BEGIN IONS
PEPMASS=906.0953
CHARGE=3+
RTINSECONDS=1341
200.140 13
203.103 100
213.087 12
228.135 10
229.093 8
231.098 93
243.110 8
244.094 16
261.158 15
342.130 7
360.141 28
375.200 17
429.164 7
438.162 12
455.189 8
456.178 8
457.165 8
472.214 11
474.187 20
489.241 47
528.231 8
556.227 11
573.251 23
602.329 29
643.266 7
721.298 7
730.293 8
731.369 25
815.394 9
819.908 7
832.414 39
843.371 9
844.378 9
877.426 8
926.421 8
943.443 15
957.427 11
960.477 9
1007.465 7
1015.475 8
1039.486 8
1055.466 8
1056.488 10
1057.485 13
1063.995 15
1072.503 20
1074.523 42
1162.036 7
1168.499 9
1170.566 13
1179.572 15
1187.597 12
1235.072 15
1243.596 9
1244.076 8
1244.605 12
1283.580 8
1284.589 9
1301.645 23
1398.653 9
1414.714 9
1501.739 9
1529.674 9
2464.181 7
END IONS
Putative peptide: TEENVNNYNHSININQTEINNNK
Estimated probability: 0.99
Competing matches: -
Molecular formula: C111H174N36O44 | Calculated mass: 2715.2485 Da | Mass error: +5.7 ppm | Cleavages seen: 18 of 22 | Neutral mass: 2715.264 Da
Ion assignments:
200.140  internal IN-CO
203.103  a2
213.087  b2-H2O
228.135  internal IN
229.093  internal NN
231.098  b2
243.110  internal NQ
244.094  internal EN
261.158  y2
342.130  b3-H2O
360.141  b3
375.200  y3
456.178  b4-H2O
457.165  b4-NH3
472.214  y4-NH3
474.187  b4
489.241  y4
556.227  b5-NH3
573.251  b5
602.329  y5
643.266  b11-NH3(2+)
731.369  y6
815.394  y7-NH3
819.908  y14(2+)
832.414  y7
943.443  y8-NH3
960.477  y8
1015.475  y17(2+)
1056.488  y9-H2O
1057.485  y9-NH3
1063.995  y18-NH3(2+)
1072.503  y18(2+)
1074.523  y9
1170.566  y10-NH3
1187.597  y10
1235.072  y21-NH3(2+)
1243.596  y21(2+)
1301.645  y11
1414.714  y12
1501.739  y13
1529.674  b13

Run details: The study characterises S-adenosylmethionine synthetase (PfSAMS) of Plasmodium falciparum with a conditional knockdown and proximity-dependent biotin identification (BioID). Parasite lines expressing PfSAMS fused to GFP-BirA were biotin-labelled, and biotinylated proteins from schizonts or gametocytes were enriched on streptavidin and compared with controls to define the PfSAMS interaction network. Recorded for this sample: organism: Plasmodium falciparum; strain: NF54; extract: streptavidin pull-down of biotinylated proteins; method: nanoLC-MS/MS Orbitrap Exploris 480 DDA positive mode. Proteins were proteolysed with trypsin. MS/MS fragmentation: HCD.